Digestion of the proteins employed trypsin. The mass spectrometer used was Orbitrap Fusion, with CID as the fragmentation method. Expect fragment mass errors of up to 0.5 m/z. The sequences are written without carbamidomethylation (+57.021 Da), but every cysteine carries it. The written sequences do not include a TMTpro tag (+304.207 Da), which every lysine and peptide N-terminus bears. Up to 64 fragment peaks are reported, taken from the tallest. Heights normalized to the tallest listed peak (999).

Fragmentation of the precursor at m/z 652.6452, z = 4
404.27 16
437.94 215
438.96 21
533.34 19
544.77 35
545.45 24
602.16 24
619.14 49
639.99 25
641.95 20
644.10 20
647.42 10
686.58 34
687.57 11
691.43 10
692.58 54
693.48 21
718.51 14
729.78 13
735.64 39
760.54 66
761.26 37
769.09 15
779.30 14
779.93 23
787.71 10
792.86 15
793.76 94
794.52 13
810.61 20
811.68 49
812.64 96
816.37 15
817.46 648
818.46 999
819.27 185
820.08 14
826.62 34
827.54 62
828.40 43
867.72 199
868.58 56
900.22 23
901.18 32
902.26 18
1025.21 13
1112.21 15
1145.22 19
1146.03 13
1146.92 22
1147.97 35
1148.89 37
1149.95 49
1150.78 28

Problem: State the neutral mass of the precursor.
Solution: A neutral mass of 2606.552 Da follows from (m/z − 1.00728) × 4.

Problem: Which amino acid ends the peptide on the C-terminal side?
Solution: The residue is arginine (R).

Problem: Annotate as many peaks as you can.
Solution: 437.94 is y5(2+), 867.72 is b11(2+), 619.14 is b6(2+)

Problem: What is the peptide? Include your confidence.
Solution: VEGTLKGPEVDLKGPR - 0.99